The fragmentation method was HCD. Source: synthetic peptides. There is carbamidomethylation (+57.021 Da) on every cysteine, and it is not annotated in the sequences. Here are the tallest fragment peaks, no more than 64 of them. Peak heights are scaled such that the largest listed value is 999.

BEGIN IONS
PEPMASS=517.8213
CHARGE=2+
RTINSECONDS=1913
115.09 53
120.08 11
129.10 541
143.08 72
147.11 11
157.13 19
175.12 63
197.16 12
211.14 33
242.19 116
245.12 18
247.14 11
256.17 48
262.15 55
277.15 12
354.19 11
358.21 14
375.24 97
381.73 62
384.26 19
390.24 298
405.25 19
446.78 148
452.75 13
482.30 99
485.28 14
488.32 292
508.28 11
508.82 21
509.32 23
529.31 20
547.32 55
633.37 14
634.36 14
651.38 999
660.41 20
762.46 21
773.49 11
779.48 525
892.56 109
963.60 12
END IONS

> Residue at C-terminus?
R, arginine.

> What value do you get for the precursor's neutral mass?
Applying (m/z − 1.00728) × 2 yields 1033.628 Da.

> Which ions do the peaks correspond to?
175.12 y1; 262.15 y2; 375.24 y3; 488.32 y4; 651.38 y5; 779.48 y6; 390.24 y6²⁺; 892.56 y7; 446.78 y7²⁺; 963.60 y8; 482.30 y8²⁺; 143.08 b2; 256.17 b3; 384.26 b4; 547.32 b5; 660.41 b6; 773.49 b7; 245.12 y2-NH3; 358.21 y3-NH3; 633.37 y5-H2O; 634.36 y5-NH3; 762.46 y6-NH3; 381.73 y6-NH3²⁺; 529.31 b5-H2O; 115.09 a2; 508.82 prec-H2O²⁺; 242.19 internal-IK; 277.15 internal-YL; 405.25 internal-IKY; 509.32 prec-H2O²⁺ isotope

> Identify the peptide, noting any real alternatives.
AAIKYLLSR
Match confidence: near certain

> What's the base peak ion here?
m/z 651.38 is y5: the last 5 residues (YLLSR), charge 1+.

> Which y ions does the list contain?
y1, y2, y3, y4, y5, y6, y7 and y8.

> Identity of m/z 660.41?
m/z 660.41 is identified as b6, representing the first 6 residues (AAIKYL), charge 1+.

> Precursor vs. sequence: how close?
Theoretical m/z = 517.8215, thus error = -0.4 ppm.